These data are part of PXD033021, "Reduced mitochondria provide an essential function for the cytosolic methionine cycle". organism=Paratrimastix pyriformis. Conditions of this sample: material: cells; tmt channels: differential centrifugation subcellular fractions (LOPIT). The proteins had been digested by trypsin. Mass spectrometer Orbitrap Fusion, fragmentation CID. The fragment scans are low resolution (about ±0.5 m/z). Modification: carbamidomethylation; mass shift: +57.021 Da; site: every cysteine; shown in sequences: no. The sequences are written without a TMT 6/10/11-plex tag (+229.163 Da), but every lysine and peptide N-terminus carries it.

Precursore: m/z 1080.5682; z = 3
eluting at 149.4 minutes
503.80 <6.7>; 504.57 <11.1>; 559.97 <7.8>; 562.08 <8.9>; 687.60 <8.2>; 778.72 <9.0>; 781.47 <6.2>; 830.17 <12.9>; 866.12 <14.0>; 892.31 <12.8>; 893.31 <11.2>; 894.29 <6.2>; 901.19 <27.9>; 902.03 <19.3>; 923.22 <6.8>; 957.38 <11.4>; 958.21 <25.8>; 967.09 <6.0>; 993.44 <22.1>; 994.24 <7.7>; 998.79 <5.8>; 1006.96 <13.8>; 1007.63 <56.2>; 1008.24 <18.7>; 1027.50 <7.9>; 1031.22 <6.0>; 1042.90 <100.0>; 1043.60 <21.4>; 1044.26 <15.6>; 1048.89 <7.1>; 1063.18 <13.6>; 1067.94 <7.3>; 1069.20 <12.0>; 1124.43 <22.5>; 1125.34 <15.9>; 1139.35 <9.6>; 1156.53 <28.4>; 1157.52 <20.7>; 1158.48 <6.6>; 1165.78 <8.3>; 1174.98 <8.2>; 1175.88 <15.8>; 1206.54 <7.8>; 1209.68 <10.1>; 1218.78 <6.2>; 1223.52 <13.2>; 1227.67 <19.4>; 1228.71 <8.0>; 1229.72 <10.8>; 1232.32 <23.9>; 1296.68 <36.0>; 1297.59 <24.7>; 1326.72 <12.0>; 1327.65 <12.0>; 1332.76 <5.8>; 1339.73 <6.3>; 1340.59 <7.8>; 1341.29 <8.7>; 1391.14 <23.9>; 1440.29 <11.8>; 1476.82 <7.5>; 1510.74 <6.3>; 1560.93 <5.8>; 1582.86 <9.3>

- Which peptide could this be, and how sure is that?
  HTPELAQLVVGAGGVAALVAYTNESTGNDR, firm

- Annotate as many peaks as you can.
  503.80: b7++
562.08: y5+
830.17: b15++
892.31: y8+
901.19: b17++
993.44: y9+
1042.90: b20++
1124.43: b21++
1156.53: y10+
1157.52: y10+ isotope
1165.78: b22-H2O++
1174.98: b22++
1218.78: b9+
1227.67: y11+
1228.71: y11+ isotope
1296.68: b24++
1326.72: y12+
1327.65: y12+ isotope
1339.73: b25++
1510.74: y14+

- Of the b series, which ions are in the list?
  b7, b9, b15, b17, b20, b21, b22, b24 and b25.

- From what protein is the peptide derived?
  Sperm-associated antigen 6 (PAPYR_1428, A0ABQ8USW8), residues 280 to 309.